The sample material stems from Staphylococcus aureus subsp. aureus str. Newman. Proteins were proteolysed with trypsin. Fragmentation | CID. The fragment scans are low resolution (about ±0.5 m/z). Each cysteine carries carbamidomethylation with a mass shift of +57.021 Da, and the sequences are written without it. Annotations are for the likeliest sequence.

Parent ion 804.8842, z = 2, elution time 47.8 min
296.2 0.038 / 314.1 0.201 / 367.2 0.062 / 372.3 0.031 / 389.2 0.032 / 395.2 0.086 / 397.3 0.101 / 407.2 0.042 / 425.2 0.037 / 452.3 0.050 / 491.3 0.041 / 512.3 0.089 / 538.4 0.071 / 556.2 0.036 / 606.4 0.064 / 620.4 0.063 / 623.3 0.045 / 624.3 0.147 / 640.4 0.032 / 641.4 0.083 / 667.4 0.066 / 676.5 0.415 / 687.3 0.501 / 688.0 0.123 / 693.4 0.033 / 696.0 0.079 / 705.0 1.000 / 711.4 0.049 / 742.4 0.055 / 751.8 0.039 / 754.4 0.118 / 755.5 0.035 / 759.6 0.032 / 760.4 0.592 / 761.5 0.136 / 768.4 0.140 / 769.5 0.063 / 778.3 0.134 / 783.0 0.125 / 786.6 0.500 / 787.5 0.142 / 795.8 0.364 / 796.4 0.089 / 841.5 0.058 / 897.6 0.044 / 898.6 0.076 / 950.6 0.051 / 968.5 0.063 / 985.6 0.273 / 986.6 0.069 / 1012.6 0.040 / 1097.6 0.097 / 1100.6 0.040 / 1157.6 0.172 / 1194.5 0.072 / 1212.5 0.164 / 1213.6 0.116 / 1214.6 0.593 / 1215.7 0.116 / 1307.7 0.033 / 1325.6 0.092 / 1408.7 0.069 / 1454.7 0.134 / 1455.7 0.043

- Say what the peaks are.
  367.2  a4
395.2  b4
397.3  y3
452.3  b5
491.3  b6-H2O
512.3  y4
606.4  b7-H2O
624.3  b7
641.4  y5
676.5  y13^2
693.4  b8-H2O
705.0  y14^2
711.4  b8
754.4  y6
755.5  y6 M+1
768.4  b9
769.5  b9 M+1
795.8  precursor-H2O^2
841.5  y7
898.6  y8
950.6  b11-H2O
985.6  y9
986.6  y9 M+1
1097.6  b12
1100.6  y10
1157.6  y11
1194.5  b13-H2O
1212.5  b13
1213.6  b13 M+1
1214.6  y12
1215.7  y12 M+1
1307.7  b14-H2O
1325.6  b14
1408.7  y14
1454.7  b15
1455.7  b15 M+1

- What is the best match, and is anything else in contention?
  - TVGHGGDSGSIEDLEK(+8)	99%

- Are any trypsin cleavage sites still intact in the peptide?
  It has none.